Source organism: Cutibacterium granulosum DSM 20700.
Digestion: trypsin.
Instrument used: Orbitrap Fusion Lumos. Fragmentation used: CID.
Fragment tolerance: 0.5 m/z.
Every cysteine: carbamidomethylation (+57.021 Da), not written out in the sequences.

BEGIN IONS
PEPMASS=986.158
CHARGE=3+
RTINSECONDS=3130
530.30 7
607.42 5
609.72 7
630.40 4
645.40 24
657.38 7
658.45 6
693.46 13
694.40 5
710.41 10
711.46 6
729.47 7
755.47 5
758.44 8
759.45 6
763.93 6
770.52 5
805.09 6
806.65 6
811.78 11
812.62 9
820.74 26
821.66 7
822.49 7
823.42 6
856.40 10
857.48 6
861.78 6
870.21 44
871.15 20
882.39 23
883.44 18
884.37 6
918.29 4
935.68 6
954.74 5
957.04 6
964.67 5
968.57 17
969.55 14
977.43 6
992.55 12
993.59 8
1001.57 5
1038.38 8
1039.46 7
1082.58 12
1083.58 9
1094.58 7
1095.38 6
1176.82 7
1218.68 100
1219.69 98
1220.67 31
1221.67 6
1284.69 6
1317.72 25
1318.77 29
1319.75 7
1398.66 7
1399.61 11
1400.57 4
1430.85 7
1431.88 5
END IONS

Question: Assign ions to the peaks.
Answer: 1218.68 = y11+, 870.21 = b15++, 820.74 = b14++, 1317.72 = y12+, 882.39 = b7+, 693.46 = y6+, 1082.58 = b9+, 992.55 = y9+, 710.41 = b5+, 1083.58 = b9+ M+1, 993.59 = y9+ M+1, 1430.85 = y13+, 1398.66 = b12+, 763.93 = b13++, 711.46 = b5+ M+1, 935.68 = y8+, 1431.88 = y13+ M+1, 694.40 = y6+ M+1

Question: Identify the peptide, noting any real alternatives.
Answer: DRYFQGDVTSNDKIVPEGIEGQVAYR
Certainty: 99%
Not ruled out: nothing close

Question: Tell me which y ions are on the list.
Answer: y6, y8, y9, y11, y12 and y13.

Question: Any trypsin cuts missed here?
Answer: Cleavage did not occur after R2 and K13; the total is 2.

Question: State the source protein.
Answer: Inosine-5'-monophosphate dehydrogenase (guaB, U1EX47), residues 413 to 438.

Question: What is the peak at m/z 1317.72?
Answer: m/z 1317.72: y12+, the last 12 residues (VPEGIEGQVAYR), charge 1+.